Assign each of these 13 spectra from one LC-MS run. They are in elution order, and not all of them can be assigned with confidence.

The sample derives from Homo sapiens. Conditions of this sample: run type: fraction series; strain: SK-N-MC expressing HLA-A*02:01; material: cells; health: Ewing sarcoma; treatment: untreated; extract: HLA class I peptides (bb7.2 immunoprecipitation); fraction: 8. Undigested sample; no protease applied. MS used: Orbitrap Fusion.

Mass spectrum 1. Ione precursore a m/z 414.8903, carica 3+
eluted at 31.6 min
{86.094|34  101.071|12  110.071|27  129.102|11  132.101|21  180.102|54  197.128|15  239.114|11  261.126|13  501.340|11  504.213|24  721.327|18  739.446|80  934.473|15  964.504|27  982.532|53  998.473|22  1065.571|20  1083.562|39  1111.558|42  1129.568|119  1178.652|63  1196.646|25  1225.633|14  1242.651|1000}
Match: LM[+15.9949]QDTHKQLL (almost certain)
Peak assignments:
{86.094|34(?)  101.071|12(Q immonium)  110.071|27(H immonium)  129.102|11(?)  132.101|21(y1+)  180.102|54(?)  197.128|15(b2-CH4SO+)  239.114|11(?)  261.126|13(b2+)  501.340|11(y4+)  504.213|24(b4+)  721.327|18(?)  739.446|80(y6+)  934.473|15(b8-CH4SO+)  964.504|27(?)  982.532|53(y8+)  998.473|22(b8+)  1065.571|20(y9-CH4SO+)  1083.562|39(a9+)  1111.558|42(b9+)  1129.568|119(y9+)  1178.652|63(?)  1196.646|25(?)  1225.633|14(?)  1242.651|1000(p+)}

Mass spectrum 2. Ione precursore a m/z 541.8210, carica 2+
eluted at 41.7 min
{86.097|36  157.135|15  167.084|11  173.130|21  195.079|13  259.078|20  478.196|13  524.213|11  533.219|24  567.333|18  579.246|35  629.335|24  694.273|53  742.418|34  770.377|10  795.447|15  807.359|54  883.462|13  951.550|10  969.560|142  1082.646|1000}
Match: ALRPEVERL (highly likely)
Peak assignments:
{86.097|36(L/I immonium)  157.135|15(a2+)  167.084|11(?)  173.130|21(?)  195.079|13(?)  259.078|20(?)  478.196|13(?)  524.213|11(?)  533.219|24(?)  567.333|18(b5+)  579.246|35(?)  629.335|24(?)  694.273|53(?)  742.418|34(y6+)  770.377|10(?)  795.447|15(b7+)  807.359|54(?)  883.462|13(?)  951.550|10(b8+)  969.560|142(?)  1082.646|1000(?)}

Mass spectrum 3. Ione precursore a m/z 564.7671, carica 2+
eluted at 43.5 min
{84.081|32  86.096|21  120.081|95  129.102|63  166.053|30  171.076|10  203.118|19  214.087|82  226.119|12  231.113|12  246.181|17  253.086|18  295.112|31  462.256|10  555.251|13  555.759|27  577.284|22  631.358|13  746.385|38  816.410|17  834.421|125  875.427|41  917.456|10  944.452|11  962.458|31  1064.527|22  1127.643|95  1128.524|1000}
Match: FM[+15.9949]SGIDTDKV (highly likely)
Peak assignments:
{84.081|32(K-NH3 immonium)  86.096|21(L/I immonium)  120.081|95(F immonium)  129.102|63(?)  166.053|30(?)  171.076|10(?)  203.118|19(?)  214.087|82(?)  226.119|12(?)  231.113|12(b2-CH4SO+)  246.181|17(y2+)  253.086|18(?)  295.112|31(b2+)  462.256|10(y4+)  555.251|13(?)  555.759|27(p-H2O++)  577.284|22(y5+)  631.358|13(?)  746.385|38(?)  816.410|17(y8-H2O+)  834.421|125(y8+)  875.427|41(?)  917.456|10(y9-CH4SO+)  944.452|11(?)  962.458|31(?)  1064.527|22(?)  1127.643|95(?)  1128.524|1000(p+)}
Likely interfering peptide: FLRVDDESM[+15.9949] (2+, m/z 564.26): y1+ 166.053, y2+ 253.086, b5+ 631.358, b6+ 746.385, b7+ 875.427, b8+ 962.458

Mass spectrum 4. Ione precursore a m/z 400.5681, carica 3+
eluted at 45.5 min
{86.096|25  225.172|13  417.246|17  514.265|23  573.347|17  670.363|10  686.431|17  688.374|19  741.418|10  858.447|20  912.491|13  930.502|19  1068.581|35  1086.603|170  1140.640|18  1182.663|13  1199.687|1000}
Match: not identified

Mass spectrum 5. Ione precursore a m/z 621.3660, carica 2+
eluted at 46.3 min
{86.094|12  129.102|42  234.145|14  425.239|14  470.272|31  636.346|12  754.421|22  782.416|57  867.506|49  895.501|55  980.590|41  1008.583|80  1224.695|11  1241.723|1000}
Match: RLAEPSQLLKS (highly likely)
Peak assignments:
{86.094|12(L/I immonium)  129.102|42(?)  234.145|14(y2+)  425.239|14(?)  470.272|31(b4+)  636.346|12(b6-H2O+)  754.421|22(a7+)  782.416|57(b7+)  867.506|49(a8+)  895.501|55(b8+)  980.590|41(a9+)  1008.583|80(b9+)  1224.695|11(?)  1241.723|1000(p+)}

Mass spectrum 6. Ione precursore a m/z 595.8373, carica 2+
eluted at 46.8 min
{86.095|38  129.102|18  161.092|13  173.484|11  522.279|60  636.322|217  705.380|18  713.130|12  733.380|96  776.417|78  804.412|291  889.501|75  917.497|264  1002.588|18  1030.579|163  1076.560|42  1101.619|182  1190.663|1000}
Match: RLHDNPALLAA (almost certain)
Peak assignments:
{86.095|38(L/I immonium)  129.102|18(?)  161.092|13(y2+)  173.484|11(?)  522.279|60(b4+)  636.322|217(b5+)  705.380|18(a6+)  713.130|12(?)  733.380|96(b6+)  776.417|78(a7+)  804.412|291(b7+)  889.501|75(a8+)  917.497|264(b8+)  1002.588|18(a9+)  1030.579|163(b9+)  1076.560|42(?)  1101.619|182(b10+)  1190.663|1000(p+)}

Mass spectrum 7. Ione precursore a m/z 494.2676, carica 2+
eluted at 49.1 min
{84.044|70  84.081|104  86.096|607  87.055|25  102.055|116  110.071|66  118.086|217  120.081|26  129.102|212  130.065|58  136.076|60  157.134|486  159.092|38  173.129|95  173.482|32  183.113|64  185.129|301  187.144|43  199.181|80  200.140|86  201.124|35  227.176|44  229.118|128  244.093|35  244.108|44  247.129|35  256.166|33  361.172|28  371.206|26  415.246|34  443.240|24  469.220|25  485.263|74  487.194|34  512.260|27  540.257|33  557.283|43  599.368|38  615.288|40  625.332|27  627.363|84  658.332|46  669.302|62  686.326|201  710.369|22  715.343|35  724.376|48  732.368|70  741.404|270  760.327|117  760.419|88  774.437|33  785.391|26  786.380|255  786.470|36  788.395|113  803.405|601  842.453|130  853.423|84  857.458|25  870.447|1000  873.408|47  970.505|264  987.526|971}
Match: ALAKGWNEV (almost certain)
Peak assignments:
{84.044|70(E-H2O immonium)  84.081|104(K-NH3 immonium)  86.096|607(L/I immonium)  87.055|25(N immonium)  102.055|116(E immonium)  110.071|66(?)  118.086|217(y1+)  120.081|26(?)  129.102|212(?)  130.065|58(?)  136.076|60(?)  157.134|486(a2+)  159.092|38(W immonium)  173.129|95(?)  173.482|32(?)  183.113|64(?)  185.129|301(b2+)  187.144|43(?)  199.181|80(?)  200.140|86(int. AK)  201.124|35(?)  227.176|44(?)  229.118|128(y2-H2O+)  244.093|35(int. NE)  244.108|44(int. GW)  247.129|35(y2+)  256.166|33(b3+)  361.172|28(y3+)  371.206|26(b7++)  415.246|34(?)  443.240|24(int. AKGW)  469.220|25(?)  485.263|74(p-H2O++)  487.194|34(int. GWNE)  512.260|27(?)  540.257|33(?)  557.283|43(?)  599.368|38(a6+)  615.288|40(?)  625.332|27(?)  627.363|84(b6+)  658.332|46(?)  669.302|62(?)  686.326|201(?)  710.369|22(?)  715.343|35(y6-NH3+)  724.376|48(b7-NH3+)  732.368|70(y6+)  741.404|270(b7+)  760.327|117(?)  760.419|88(?)  774.437|33(?)  785.391|26(y7-H2O+)  786.380|255(y7-NH3+)  786.470|36(?)  788.395|113(?)  803.405|601(y7+)  842.453|130(a8+)  853.423|84(b8-NH3+)  857.458|25(?)  870.447|1000(b8+)  873.408|47(?)  970.505|264(?)  987.526|971(p+)}

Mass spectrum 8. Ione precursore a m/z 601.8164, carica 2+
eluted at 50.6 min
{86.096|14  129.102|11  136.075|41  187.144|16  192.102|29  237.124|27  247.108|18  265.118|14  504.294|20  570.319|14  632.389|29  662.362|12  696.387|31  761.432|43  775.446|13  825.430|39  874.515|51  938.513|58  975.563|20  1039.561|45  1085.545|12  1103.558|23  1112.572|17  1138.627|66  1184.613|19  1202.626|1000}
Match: YTLEKM[+15.9949]FRV (almost certain)
Peak assignments:
{86.096|14(L/I immonium)  129.102|11(?)  136.075|41(Y immonium)  187.144|16(?)  192.102|29(?)  237.124|27(a2+)  247.108|18(b2-H2O+)  265.118|14(b2+)  504.294|20(y4-CH4SO+)  570.319|14(?)  632.389|29(y5-CH4SO+)  662.362|12(?)  696.387|31(y5+)  761.432|43(y6-CH4SO+)  775.446|13(?)  825.430|39(y6+)  874.515|51(y7-CH4SO+)  938.513|58(y7+)  975.563|20(y8-CH4SO+)  1039.561|45(y8+)  1085.545|12(b8+)  1103.558|23(?)  1112.572|17(?)  1138.627|66(?)  1184.613|19(?)  1202.626|1000(p+)}

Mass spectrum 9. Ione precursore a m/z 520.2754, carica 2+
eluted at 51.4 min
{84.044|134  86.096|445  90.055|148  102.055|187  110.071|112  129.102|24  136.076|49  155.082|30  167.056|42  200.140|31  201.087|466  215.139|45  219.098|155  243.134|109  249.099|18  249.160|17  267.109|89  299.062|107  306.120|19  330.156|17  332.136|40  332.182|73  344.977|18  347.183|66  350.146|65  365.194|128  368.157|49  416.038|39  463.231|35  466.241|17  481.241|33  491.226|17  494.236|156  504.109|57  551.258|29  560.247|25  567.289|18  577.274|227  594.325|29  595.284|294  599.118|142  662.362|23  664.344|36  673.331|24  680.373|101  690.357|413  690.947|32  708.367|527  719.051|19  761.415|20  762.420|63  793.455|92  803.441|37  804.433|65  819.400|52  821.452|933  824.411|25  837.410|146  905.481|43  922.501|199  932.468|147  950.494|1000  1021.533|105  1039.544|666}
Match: NIHETILEA (almost certain)
Peak assignments:
{84.044|134(E-H2O immonium)  86.096|445(L/I immonium)  90.055|148(y1+)  102.055|187(E immonium)  110.071|112(H immonium)  129.102|24(?)  136.076|49(?)  155.082|30(?)  167.056|42(?)  200.140|31(a2+)  201.087|466(y2-H2O+)  215.139|45(int. TI)  219.098|155(y2+)  243.134|109(int. LE)  249.099|18(int. HE-H2O)  249.160|17(?)  267.109|89(int. HE)  299.062|107(?)  306.120|19(?)  330.156|17(?)  332.136|40(?)  332.182|73(y3+)  344.977|18(?)  347.183|66(b3-H2O+)  350.146|65(int. HET-H2O)  365.194|128(b3+)  368.157|49(int. HET)  416.038|39(?)  463.231|35(?)  466.241|17(a4+)  481.241|33(int. IHET)  491.226|17(?)  494.236|156(b4+)  504.109|57(?)  551.258|29(?)  560.247|25(?)  567.289|18(a5+)  577.274|227(b5-H2O+)  594.325|29(?)  595.284|294(b5+)  599.118|142(?)  662.362|23(?)  664.344|36(?)  673.331|24(?)  680.373|101(a6+)  690.357|413(b6-H2O+)  690.947|32(?)  708.367|527(b6+)  719.051|19(?)  761.415|20(?)  762.420|63(?)  793.455|92(a7+)  803.441|37(b7-H2O+)  804.433|65(b7-NH3+)  819.400|52(?)  821.452|933(b7+)  824.411|25(?)  837.410|146(?)  905.481|43(?)  922.501|199(a8+)  932.468|147(?)  950.494|1000(b8+)  1021.533|105(?)  1039.544|666(p+)}

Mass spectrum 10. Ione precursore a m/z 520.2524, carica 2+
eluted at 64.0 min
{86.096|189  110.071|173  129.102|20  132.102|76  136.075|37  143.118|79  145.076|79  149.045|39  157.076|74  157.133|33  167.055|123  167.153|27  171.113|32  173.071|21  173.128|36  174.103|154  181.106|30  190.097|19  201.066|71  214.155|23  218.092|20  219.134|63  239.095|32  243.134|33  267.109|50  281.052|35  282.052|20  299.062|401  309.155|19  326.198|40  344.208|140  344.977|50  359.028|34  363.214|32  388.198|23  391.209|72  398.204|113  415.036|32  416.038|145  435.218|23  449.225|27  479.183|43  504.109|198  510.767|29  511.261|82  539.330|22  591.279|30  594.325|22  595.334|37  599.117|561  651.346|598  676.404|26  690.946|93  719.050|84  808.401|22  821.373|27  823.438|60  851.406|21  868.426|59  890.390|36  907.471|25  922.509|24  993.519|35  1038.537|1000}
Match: ALYNETESL (about even)
Peak assignments:
{86.096|189(L/I immonium)  110.071|173(?)  129.102|20(?)  132.102|76(y1+)  136.075|37(Y immonium)  143.118|79(?)  145.076|79(?)  149.045|39(?)  157.076|74(?)  157.133|33(a2+)  167.055|123(?)  167.153|27(?)  171.113|32(?)  173.071|21(?)  173.128|36(?)  174.103|154(?)  181.106|30(?)  190.097|19(?)  201.066|71(?)  214.155|23(?)  218.092|20(?)  219.134|63(y2+)  239.095|32(?)  243.134|33(?)  267.109|50(?)  281.052|35(?)  282.052|20(?)  299.062|401(?)  309.155|19(?)  326.198|40(?)  344.208|140(?)  344.977|50(?)  359.028|34(?)  363.214|32(?)  388.198|23(?)  391.209|72(?)  398.204|113(?)  415.036|32(?)  416.038|145(?)  435.218|23(?)  449.225|27(y4+)  479.183|43(?)  504.109|198(?)  510.767|29(?)  511.261|82(?)  539.330|22(?)  591.279|30(b5+)  594.325|22(?)  595.334|37(?)  599.117|561(?)  651.346|598(?)  676.404|26(?)  690.946|93(?)  719.050|84(?)  808.401|22(?)  821.373|27(b7+)  823.438|60(?)  851.406|21(?)  868.426|59(?)  890.390|36(b8-H2O+)  907.471|25(?)  922.509|24(?)  993.519|35(?)  1038.537|1000(?)}

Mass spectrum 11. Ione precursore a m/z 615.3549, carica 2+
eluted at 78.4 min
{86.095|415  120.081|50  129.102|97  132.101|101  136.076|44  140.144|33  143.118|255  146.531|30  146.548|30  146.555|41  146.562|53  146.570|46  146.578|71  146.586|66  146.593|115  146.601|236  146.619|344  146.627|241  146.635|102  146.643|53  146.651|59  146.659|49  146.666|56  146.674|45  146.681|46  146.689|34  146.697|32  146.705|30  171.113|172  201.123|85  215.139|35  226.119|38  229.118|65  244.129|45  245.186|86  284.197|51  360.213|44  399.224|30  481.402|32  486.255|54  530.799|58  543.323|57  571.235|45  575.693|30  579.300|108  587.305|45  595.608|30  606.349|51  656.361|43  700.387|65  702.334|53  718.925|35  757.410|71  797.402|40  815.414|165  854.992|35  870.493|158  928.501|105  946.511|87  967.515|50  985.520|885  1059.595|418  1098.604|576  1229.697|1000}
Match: AVIDKETIDLL (almost certain)
Peak assignments:
{86.095|415(L/I immonium)  120.081|50(?)  129.102|97(?)  132.101|101(y1+)  136.076|44(?)  140.144|33(?)  143.118|255(a2+)  146.531|30(?)  146.548|30(?)  146.555|41(?)  146.562|53(?)  146.570|46(?)  146.578|71(?)  146.586|66(?)  146.593|115(?)  146.601|236(?)  146.619|344(?)  146.627|241(?)  146.635|102(?)  146.643|53(?)  146.651|59(?)  146.659|49(?)  146.666|56(?)  146.674|45(?)  146.681|46(?)  146.689|34(?)  146.697|32(?)  146.705|30(?)  171.113|172(b2+)  201.123|85(int. ID-CO)  215.139|35(int. TI)  226.119|38(?)  229.118|65(int. ID)  244.129|45(int. DK)  245.186|86(y2+)  284.197|51(b3+)  360.213|44(y3+)  399.224|30(b4+)  481.402|32(?)  486.255|54(int. IDKE)  530.799|58(?)  543.323|57(?)  571.235|45(?)  575.693|30(?)  579.300|108(?)  587.305|45(?)  595.608|30(?)  606.349|51(p-H2O++)  656.361|43(b6+)  700.387|65(?)  702.334|53(?)  718.925|35(?)  757.410|71(b7+)  797.402|40(?)  815.414|165(?)  854.992|35(?)  870.493|158(b8+)  928.501|105(y8-H2O+)  946.511|87(y8+)  967.515|50(b9-H2O+)  985.520|885(b9+)  1059.595|418(y9+)  1098.604|576(b10+)  1229.697|1000(p+)}

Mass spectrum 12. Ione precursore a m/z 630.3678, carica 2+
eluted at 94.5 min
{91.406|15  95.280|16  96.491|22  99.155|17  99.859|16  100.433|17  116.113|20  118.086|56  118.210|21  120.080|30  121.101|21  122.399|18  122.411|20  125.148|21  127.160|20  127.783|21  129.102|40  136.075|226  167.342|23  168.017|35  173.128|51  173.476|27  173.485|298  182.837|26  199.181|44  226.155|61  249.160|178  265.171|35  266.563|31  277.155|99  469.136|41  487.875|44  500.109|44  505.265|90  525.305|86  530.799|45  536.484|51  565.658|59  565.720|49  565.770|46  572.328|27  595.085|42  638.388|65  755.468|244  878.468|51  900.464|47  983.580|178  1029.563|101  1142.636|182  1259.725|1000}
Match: YLLDPKIADLV (highly likely)
Peak assignments:
{91.406|15(?)  95.280|16(?)  96.491|22(?)  99.155|17(?)  99.859|16(?)  100.433|17(?)  116.113|20(?)  118.086|56(y1+)  118.210|21(?)  120.080|30(?)  121.101|21(?)  122.399|18(?)  122.411|20(?)  125.148|21(?)  127.160|20(?)  127.783|21(?)  129.102|40(?)  136.075|226(Y immonium)  167.342|23(?)  168.017|35(?)  173.128|51(?)  173.476|27(?)  173.485|298(?)  182.837|26(?)  199.181|44(?)  226.155|61(?)  249.160|178(a2+)  265.171|35(?)  266.563|31(?)  277.155|99(b2+)  469.136|41(?)  487.875|44(?)  500.109|44(?)  505.265|90(b4+)  525.305|86(int. PKIAD)  530.799|45(?)  536.484|51(?)  565.658|59(?)  565.720|49(?)  565.770|46(?)  572.328|27(?)  595.085|42(?)  638.388|65(int. PKIADL)  755.468|244(y7+)  878.468|51(?)  900.464|47(?)  983.580|178(y9+)  1029.563|101(b9+)  1142.636|182(b10+)  1259.725|1000(p+)}

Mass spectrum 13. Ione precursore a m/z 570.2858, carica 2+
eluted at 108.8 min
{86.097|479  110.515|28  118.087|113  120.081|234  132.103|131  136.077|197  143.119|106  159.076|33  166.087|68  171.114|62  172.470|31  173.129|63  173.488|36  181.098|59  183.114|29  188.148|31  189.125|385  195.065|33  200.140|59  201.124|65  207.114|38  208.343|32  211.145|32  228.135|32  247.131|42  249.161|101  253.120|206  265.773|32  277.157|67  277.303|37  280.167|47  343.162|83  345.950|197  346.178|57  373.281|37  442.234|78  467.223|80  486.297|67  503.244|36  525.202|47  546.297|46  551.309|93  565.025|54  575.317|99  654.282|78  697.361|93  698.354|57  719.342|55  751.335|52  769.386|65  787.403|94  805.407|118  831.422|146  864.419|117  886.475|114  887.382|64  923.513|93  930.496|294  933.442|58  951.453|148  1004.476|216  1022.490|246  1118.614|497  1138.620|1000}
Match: YLFDDPLSAV (almost certain)
Peak assignments:
{86.097|479(L/I immonium)  110.515|28(?)  118.087|113(y1+)  120.081|234(F immonium)  132.103|131(?)  136.077|197(Y immonium)  143.119|106(?)  159.076|33(?)  166.087|68(?)  171.114|62(y2-H2O+)  172.470|31(?)  173.129|63(?)  173.488|36(?)  181.098|59(?)  183.114|29(?)  188.148|31(?)  189.125|385(y2+)  195.065|33(?)  200.140|59(?)  201.124|65(?)  207.114|38(?)  208.343|32(?)  211.145|32(?)  228.135|32(?)  247.131|42(?)  249.161|101(a2+)  253.120|206(?)  265.773|32(?)  277.157|67(b2+)  277.303|37(?)  280.167|47(?)  343.162|83(?)  345.950|197(?)  346.178|57(?)  373.281|37(?)  442.234|78(?)  467.223|80(?)  486.297|67(y5+)  503.244|36(?)  525.202|47(?)  546.297|46(?)  551.309|93(?)  565.025|54(?)  575.317|99(?)  654.282|78(b5+)  697.361|93(?)  698.354|57(?)  719.342|55(?)  751.335|52(b6+)  769.386|65(?)  787.403|94(?)  805.407|118(?)  831.422|146(?)  864.419|117(b7+)  886.475|114(?)  887.382|64(?)  923.513|93(?)  930.496|294(?)  933.442|58(b8-H2O+)  951.453|148(b8+)  1004.476|216(b9-H2O+)  1022.490|246(b9+)  1118.614|497(?)  1138.620|1000(?)}
Likely interfering peptide: NLDVPTFVSF (2+, m/z 569.79): y1+ 166.087, b2+ 228.135, y2+ 253.120, b3+ 343.162, b4+ 442.234, y6+ 697.361, b7+ 787.403, b8+ 886.475